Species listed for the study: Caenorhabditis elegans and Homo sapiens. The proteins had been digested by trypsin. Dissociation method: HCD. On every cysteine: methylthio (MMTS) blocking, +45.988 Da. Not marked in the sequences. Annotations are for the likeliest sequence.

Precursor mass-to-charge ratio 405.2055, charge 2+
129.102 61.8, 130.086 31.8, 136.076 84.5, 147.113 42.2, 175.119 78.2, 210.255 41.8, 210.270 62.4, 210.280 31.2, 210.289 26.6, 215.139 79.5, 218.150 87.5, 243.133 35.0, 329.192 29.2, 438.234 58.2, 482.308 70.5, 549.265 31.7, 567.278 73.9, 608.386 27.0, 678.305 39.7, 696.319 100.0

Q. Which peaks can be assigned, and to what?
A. 147.113: y1, 218.150: y2, 438.234: y4, 567.278: y5, 696.319: y6, 243.133: b2, 129.102: y1-H2O, 130.086: y1-NH3, 549.265: y5-H2O, 678.305: y6-H2O, 215.139: a2, 136.076: Y immonium

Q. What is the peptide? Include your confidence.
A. IEEGYAK
Est. probability: 99%

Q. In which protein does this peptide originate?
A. Probable arginine kinase F46H5.3 (F46H5.3, Q10454, Caenorhabditis elegans), residues 48 to 54.

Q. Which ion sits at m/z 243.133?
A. The peak at m/z 243.133 comes from b2, that is, the first 2 residues (IE), charge 1+.